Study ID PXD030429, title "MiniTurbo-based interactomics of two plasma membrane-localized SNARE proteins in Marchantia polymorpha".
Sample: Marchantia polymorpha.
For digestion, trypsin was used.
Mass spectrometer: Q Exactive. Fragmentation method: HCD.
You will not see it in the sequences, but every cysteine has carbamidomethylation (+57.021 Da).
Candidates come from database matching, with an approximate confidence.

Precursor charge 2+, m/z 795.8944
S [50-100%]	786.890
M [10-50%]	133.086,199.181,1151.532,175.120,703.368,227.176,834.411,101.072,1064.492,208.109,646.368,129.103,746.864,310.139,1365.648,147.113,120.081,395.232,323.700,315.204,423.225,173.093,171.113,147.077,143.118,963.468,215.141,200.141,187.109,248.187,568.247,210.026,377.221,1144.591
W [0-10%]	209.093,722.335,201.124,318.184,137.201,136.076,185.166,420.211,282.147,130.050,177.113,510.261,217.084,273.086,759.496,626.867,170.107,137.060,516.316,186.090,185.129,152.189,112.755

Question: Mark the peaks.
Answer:
y1: 175.120
y6: 703.368
y7: 834.411
y8: 963.468
y9: 1064.492
y10: 1151.532
y12: 1365.648
b2-H2O: 208.109
b2-NH3: 209.093
b3-NH3: 310.139
b4-NH3: 423.225
b5-NH3: 510.261
a1: 101.072
precursor-H2O 2+: 786.890

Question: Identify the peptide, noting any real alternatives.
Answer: QPTLSTEMGTLQER (prob. 99%)

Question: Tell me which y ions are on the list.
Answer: y1, y6, y7, y8, y9, y10 and y12.

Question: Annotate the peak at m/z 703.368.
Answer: The peak at m/z 703.368 is the ion y6, which here means the last 6 residues (GTLQER), charge 1+.

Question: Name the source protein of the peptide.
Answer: ATP synthase subunit beta, chloroplastic (atpB, P06284), residues 297 to 310.